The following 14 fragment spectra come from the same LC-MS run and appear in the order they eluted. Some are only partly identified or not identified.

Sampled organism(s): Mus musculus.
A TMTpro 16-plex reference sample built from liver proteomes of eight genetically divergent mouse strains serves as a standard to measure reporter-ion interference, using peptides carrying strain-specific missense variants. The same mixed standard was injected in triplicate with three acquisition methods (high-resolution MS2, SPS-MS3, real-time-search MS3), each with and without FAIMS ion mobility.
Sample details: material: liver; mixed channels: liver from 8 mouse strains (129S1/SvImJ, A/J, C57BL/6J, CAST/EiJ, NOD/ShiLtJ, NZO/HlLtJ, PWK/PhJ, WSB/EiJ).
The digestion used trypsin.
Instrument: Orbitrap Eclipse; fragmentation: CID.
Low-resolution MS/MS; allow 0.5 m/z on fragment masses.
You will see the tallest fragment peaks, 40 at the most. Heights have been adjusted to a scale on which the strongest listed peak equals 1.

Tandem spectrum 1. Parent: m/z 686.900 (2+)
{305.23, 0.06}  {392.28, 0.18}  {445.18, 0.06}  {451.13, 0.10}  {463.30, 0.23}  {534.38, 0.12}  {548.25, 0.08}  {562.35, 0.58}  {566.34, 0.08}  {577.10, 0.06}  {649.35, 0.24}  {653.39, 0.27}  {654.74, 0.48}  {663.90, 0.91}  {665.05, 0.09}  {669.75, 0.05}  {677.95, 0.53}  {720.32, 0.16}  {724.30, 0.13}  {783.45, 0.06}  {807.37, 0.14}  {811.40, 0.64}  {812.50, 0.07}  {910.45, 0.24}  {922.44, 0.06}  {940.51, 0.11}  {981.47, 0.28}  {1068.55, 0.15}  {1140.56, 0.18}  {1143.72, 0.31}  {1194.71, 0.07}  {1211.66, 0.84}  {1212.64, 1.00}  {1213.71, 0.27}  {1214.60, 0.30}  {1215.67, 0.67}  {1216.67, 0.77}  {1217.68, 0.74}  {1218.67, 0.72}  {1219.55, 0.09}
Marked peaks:
mz,ion
451.13,y1 +K(tmtpro)
566.34,y2 +S(fo)
653.39,y3 +S
724.30,y4 +A
811.40,y5 +S
910.45,y6 +V
981.47,y7 +A
392.28,b1 +(tmtpro)-S
463.30,b2 +A
562.35,b3 +V
649.35,b4 +S
720.32,b5 +A
807.37,b6 +S
922.44,b7 +S(fo)
548.25,y2-H2O
445.18,b2-H2O
534.38,a3
677.95,precursor-H2O++
812.50,y5 isotope
Best match: (tmtpro)-SAVSASS(fo)K(tmtpro)
Estimated confidence: strong
Other contenders: n/a
Residues the ladder does not order: none

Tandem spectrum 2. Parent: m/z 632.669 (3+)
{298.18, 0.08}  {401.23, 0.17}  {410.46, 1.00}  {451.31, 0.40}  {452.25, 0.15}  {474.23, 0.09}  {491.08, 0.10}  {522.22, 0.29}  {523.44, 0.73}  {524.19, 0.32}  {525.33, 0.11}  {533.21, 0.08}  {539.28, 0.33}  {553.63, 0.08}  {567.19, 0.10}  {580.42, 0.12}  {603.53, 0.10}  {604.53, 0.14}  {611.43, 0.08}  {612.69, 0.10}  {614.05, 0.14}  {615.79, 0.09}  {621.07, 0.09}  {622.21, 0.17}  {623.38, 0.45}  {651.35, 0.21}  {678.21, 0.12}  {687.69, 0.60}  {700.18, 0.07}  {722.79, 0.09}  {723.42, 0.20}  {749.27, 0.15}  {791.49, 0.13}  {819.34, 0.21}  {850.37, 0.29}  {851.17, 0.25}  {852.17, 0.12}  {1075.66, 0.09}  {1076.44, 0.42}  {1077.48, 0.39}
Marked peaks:
mz,ion
451.31,y1 +K(tmtpro)
522.22,y2 +A
651.35,y3 +E
819.34,y5 +PA
410.46,y5++
523.44,y7++ +PE
491.08,b2 +(tmtpro)-DA
749.27,b4 +EE
850.37,b5 +T
1076.44,b7 +PE
687.69,b10++ +PAE
722.79,b11++ +A
678.21,b10-H2O++
452.25,y1 isotope
Best match: (tmtpro)-DAEETPEPAEAK(tmtpro) at M+1
Estimated confidence: very strong
Other contenders: n/a
Residues the ladder does not order: D1-A2, P6-E7, P8-A9

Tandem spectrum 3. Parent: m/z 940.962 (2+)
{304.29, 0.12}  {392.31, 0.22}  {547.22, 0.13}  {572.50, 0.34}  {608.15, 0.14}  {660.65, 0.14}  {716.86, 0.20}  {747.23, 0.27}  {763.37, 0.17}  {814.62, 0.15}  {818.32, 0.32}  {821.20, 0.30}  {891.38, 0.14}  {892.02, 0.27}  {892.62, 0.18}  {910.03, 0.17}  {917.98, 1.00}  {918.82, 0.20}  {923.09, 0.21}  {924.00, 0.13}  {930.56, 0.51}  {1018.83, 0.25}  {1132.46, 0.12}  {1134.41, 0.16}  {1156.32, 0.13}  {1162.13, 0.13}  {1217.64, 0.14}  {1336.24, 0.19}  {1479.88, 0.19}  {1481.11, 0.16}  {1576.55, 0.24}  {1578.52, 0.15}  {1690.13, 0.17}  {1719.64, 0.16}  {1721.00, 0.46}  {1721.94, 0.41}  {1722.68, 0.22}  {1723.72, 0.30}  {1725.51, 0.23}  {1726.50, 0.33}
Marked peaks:
mz,ion
304.29,y2 +ER
547.22,y4 +NE
747.23,y6 +LS
1132.46,y10
392.31,b1 +(tmtpro)-S
1134.41,b8
Best match: (tmtpro)-SVT(fo)EQGAELSNEER
Estimated confidence: very weak
Other contenders: (tmtpro)-S(fo)VTEQGAELSNEER (very weak)
These differ only in where the modification sits.

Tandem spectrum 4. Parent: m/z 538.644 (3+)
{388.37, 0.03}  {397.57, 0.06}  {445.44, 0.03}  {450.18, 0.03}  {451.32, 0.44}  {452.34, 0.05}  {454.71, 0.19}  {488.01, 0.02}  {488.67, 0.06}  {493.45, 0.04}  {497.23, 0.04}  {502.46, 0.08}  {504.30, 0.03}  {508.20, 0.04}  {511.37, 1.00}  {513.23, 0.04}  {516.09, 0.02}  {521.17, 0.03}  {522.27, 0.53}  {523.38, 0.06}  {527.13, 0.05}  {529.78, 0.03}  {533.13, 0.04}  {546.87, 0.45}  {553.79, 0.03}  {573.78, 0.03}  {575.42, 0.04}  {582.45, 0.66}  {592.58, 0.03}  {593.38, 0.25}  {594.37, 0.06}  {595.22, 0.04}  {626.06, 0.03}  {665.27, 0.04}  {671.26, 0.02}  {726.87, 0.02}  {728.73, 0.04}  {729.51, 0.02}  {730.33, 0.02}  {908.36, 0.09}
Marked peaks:
mz,ion
451.32,y1 +K(tmtpro)
522.27,y2 +A
593.38,y3 +A
665.27,b4
908.36,b6 +EN
454.71,b6++
546.87,b8++ +LA
582.45,b9++ +A
502.46,b7-H2O++ or y7-NH3++
452.34,y1 isotope
523.38,y2 isotope
Best match: (tmtpro)-GMTAENLAAK(tmtpro)
Estimated confidence: very strong
Other contenders: n/a
Residues the ladder does not order: G1-A4, E5-N6

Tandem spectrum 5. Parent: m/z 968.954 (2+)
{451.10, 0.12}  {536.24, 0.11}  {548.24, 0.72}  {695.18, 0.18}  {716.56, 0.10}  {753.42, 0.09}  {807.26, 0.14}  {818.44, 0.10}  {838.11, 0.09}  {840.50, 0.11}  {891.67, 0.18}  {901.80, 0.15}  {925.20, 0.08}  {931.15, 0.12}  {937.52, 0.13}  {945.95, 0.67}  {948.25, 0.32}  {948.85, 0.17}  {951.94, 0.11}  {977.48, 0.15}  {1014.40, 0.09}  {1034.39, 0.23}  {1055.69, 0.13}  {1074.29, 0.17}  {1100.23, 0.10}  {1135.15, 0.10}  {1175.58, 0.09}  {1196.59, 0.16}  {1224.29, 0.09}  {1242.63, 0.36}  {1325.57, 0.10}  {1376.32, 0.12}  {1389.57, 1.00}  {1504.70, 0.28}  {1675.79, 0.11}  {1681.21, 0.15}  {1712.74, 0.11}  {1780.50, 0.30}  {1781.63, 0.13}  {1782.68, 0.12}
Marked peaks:
mz,ion
1242.63,y11
1389.57,y12 +F
1504.70,y13 +D
548.24,b2 +(tmtpro)-QD
977.48,b6
1675.79,b12
695.18,b3 or y12++
Best match: (tmtpro)-QDFPGQS(fo)SGFEYSR
Estimated confidence: very weak
Other contenders: (tmtpro)-QDFPGQSS(fo)GFEYSR (very weak)
These differ only in where the modification sits.

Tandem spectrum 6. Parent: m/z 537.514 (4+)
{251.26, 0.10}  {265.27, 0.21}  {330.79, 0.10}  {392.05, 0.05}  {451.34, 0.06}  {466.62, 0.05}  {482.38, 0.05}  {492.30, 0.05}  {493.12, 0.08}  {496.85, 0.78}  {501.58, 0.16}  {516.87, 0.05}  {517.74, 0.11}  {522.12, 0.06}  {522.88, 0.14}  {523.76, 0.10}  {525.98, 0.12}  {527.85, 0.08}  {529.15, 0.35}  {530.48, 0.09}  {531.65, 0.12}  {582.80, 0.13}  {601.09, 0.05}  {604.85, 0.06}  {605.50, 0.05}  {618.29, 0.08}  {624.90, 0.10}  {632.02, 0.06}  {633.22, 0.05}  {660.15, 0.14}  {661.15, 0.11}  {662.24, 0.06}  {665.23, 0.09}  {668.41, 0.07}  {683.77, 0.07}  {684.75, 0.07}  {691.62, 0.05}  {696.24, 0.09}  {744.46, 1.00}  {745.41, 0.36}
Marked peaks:
mz,ion
668.41,y5
492.30,y8++ +AMI
696.24,y11++ +YT(fo)D
744.46,y12++ +P
496.85,y12+++
392.05,b1 +(tmtpro)-S
529.15,b2 +H
265.27,b2++
660.15,b3 +M
330.79,b3++
618.29,b8++
683.77,b9++ +M
582.80,b7++ or b12+++
Best match: (tmtpro)-SHMPYT(fo)DAMIHEVQR
Estimated confidence: strong
Other contenders: n/a
Residues the ladder does not order: Y5-D7, H11-R15

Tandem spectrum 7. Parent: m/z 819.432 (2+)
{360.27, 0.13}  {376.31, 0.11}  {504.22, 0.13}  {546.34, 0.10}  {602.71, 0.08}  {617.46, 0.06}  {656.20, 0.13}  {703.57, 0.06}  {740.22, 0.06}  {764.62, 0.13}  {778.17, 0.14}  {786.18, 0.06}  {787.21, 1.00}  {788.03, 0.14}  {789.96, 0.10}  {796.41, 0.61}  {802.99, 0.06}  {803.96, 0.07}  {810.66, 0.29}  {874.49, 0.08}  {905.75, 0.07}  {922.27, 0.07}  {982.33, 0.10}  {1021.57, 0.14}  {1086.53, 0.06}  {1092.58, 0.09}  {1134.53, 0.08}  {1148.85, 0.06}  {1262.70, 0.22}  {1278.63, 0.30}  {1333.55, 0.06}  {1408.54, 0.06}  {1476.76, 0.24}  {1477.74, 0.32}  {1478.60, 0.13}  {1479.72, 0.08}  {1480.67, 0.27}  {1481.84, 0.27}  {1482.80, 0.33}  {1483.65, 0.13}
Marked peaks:
mz,ion
360.27,y3 +NAR
874.49,y8
1021.57,y9 +F
1134.53,y10 +I
1262.70,y11 +Q
376.31,b1 +(tmtpro)-A
504.22,b2 +Q
617.46,b3 +I
764.62,b4 +F
1278.63,b9
810.66,precursor-H2O++
Best match: (tmtpro)-AQIFANS(fo)VDNAR
Estimated confidence: moderate
Other contenders: n/a

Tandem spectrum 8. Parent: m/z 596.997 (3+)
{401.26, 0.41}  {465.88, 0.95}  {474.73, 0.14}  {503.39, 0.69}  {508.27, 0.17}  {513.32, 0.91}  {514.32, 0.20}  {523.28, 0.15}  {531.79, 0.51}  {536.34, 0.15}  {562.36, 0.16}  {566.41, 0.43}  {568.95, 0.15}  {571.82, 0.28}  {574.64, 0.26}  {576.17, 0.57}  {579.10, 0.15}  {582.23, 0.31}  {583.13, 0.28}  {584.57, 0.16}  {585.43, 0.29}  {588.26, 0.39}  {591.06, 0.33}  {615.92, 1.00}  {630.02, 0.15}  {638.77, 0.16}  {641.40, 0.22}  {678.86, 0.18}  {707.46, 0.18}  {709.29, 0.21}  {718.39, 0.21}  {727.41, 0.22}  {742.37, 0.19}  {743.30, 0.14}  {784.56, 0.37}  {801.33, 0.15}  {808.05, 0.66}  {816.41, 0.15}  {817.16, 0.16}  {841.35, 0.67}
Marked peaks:
mz,ion
513.32,y4
727.41,y6 +S(fo)V
784.56,y7 +G
841.35,y8 +G
536.34,y10++ +TE
571.82,y11++ +A
707.46,y14++ +IAS
718.39,b5
474.73,b7++ +TE
503.39,b8++ +G
531.79,b9++ +G
638.77,b11++ +S(fo)V
808.05,b14++ +PQI
465.88,b7-H2O++
630.02,b11-H2O++
591.06,precursor-H2O+++
514.32,y4 isotope
Best match: (tmtpro)-AIASATEGGS(fo)VPQIR
Estimated confidence: strong
Other contenders: n/a
Residues the ladder does not order: I2-S4, T6-E7, S10-V11, P12-I14

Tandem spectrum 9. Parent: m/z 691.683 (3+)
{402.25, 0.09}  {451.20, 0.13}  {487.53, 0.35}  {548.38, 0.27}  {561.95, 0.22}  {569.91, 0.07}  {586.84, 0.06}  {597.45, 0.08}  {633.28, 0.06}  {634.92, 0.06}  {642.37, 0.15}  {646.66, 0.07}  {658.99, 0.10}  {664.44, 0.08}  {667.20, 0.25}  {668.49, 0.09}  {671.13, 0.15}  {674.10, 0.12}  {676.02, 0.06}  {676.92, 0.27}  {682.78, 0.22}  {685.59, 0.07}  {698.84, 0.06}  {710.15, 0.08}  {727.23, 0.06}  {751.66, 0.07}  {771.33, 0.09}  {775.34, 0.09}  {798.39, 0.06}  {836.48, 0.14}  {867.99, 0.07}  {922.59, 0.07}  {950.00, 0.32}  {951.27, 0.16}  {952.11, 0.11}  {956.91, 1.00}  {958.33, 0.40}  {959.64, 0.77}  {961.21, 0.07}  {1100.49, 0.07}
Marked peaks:
mz,ion
402.25,y3 +VQR
668.49,y5 +HE
676.92,y11++
561.95,b7++
597.45,b8++ +A
646.66,b9++ +V
836.48,b12++ +IHE
950.00,b14++ +VQ
Best match: (tmtpro)-TSMPYTDAVIHEVQR + a sodium ion in place of a proton (+21.982 Da) (site open)
Estimated confidence: very weak
Other contenders: n/a

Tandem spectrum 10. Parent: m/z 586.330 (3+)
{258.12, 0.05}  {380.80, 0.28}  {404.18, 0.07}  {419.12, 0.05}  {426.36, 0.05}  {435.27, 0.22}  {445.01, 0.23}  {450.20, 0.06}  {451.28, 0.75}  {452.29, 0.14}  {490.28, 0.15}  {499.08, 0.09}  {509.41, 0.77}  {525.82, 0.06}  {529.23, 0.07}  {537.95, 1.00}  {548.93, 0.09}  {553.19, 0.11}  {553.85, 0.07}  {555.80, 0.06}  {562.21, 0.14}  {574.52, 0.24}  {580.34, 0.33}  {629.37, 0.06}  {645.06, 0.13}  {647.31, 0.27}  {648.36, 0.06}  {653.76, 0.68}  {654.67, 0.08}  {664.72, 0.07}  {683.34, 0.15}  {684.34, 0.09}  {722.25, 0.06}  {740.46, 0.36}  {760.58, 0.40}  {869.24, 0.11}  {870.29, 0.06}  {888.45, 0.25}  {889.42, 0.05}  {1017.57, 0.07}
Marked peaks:
mz,ion
451.28,y1 +K(tmtpro)
580.34,y2 +E
683.34,y3 +C
740.46,y4 +G
869.24,y5 +E
435.27,y5++
499.08,y6++ +Q
555.80,y7++ +L
404.18,b1 +(tmtpro)-V
647.31,b4 +GSV
760.58,b5 +L
380.80,b5++
888.45,b6 +Q
445.01,b6++
1017.57,b7 +E
509.41,b7++
537.95,b8++ +G
653.76,b10++ +CE
562.21,y2-H2O
722.25,y4-H2O
426.36,y5-H2O++
490.28,y6-H2O++
629.37,b4-H2O
645.06,b10-H2O++
452.29,y1 isotope
648.36,b4 isotope
684.34,y3 isotope
870.29,y5 isotope
889.42,b6 isotope
Best match: (tmtpro)-VGSVLQEGCEK(tmtpro)
Estimated confidence: very strong
Other contenders: n/a
Residues the ladder does not order: G2-V4

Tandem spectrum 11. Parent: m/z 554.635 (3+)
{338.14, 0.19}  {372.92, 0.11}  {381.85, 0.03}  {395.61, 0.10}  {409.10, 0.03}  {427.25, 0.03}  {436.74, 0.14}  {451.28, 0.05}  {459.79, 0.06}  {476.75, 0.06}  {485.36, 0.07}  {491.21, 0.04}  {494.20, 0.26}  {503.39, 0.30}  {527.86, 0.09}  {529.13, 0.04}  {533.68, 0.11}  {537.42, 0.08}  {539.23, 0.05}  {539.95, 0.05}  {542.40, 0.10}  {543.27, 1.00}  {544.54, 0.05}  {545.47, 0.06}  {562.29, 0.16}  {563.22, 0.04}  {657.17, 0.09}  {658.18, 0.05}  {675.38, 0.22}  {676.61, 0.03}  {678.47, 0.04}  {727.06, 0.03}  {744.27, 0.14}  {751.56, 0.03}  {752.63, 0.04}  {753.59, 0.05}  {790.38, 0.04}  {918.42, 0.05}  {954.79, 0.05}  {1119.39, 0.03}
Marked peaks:
mz,ion
543.27,y5
657.17,y6 +N
372.92,y7++ +S
436.74,y8++ +Q
491.21,b1 +(tmtpro)-W
562.29,b2 +A
675.38,b3 +L
338.14,b3++
790.38,b4 +S(fo)
395.61,b4++
918.42,b5 +Q
503.39,b6++ +S
1119.39,b7 +N
494.20,y9++ or b6-H2O++
744.27,y7 or b11++
563.22,b2 isotope
Best match: (tmtpro)-WALS(fo)QSNPSALR
Estimated confidence: strong
Other contenders: n/a
Residues the ladder does not order: P8-R12

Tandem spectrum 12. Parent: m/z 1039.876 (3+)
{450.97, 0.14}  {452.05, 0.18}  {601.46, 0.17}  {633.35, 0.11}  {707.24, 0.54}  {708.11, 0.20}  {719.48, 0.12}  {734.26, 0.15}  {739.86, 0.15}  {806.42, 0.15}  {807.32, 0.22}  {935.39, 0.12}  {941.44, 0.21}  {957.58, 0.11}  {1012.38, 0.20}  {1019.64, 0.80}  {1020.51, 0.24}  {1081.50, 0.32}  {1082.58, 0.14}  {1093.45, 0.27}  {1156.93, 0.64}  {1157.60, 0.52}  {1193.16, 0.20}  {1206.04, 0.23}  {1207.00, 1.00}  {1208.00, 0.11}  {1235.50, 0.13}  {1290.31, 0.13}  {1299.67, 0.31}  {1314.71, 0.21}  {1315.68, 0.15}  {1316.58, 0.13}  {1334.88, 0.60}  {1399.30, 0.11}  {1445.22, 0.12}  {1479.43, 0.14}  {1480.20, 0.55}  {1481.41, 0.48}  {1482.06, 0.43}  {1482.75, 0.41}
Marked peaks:
mz,ion
450.97,y1 +K(tmtpro)
707.24,y4 +GQA
806.42,y5 +V
1081.50,y7 +FQ
452.05,b5++
601.46,b8++ +NAI
1314.71,b9 +I
1156.93,b17++
1206.04,b18++ +V
633.35,y3-NH3
708.11,y4 isotope
1082.58,y7 isotope
1315.68,b9 isotope
Best match: (tmtpro)-TS(fo)RPENAIIYSNNEDFQVGQAK(tmtpro)
Estimated confidence: very weak
Other contenders: (tmtpro)-T(fo)SRPENAIIYSNNEDFQVGQAK(tmtpro) (very weak)
These differ only in where the modification sits.

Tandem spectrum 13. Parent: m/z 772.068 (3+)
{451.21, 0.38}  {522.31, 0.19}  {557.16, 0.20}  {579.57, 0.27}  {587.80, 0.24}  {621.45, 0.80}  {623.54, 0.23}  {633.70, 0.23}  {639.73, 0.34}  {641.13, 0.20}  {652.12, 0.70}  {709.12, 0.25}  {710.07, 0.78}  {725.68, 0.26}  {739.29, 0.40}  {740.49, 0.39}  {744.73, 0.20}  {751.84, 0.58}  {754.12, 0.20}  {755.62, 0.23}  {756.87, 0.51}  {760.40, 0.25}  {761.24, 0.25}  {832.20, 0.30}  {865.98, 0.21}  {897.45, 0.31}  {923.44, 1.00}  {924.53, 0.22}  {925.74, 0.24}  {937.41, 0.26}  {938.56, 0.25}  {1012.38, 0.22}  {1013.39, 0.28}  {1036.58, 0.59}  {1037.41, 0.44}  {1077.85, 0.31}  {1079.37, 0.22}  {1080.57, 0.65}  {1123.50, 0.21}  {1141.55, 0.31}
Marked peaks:
mz,ion
451.21,y1 +K(tmtpro)
522.31,y2 +A
897.45,y5 +MDT(fo)
1012.38,y6 +D
1141.55,y7 +E
639.73,y8++ +H
739.29,y10++ +VV
937.41,b5
1036.58,b6 +V
587.80,b7++ +H
652.12,b8++ +E
832.20,b11++ +DMD
1037.41,b6 isotope
Best match: (tmtpro)-QYELVVHEDMDT(fo)AK(tmtpro)
Estimated confidence: moderate
Other contenders: n/a

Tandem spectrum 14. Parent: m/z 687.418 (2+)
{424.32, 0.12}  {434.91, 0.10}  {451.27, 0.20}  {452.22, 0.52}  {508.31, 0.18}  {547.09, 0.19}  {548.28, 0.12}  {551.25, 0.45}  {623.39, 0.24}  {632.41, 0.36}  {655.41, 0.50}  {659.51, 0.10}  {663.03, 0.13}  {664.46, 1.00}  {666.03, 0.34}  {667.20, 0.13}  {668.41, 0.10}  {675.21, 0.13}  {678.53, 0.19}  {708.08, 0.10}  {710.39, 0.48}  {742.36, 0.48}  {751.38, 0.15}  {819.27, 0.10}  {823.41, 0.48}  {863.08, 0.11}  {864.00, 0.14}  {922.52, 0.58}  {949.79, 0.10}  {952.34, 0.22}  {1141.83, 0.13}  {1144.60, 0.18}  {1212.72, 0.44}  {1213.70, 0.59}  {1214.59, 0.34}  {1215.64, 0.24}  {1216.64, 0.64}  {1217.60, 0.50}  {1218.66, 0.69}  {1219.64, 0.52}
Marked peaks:
mz,ion
451.27,y1 +K(tmtpro)
508.31,y2 +G
623.39,y3 +S(fo)
710.39,y4 +S
823.41,y5 +L
922.52,y6 +V
452.22,b1 +(tmtpro)-F
551.25,b2 +V
664.46,b3 +L
751.38,b4 +S
424.32,a1
678.53,precursor-H2O++
Best match: (tmtpro)-FVLSS(fo)GK(tmtpro)
Estimated confidence: strong
Other contenders: n/a
Residues the ladder does not order: none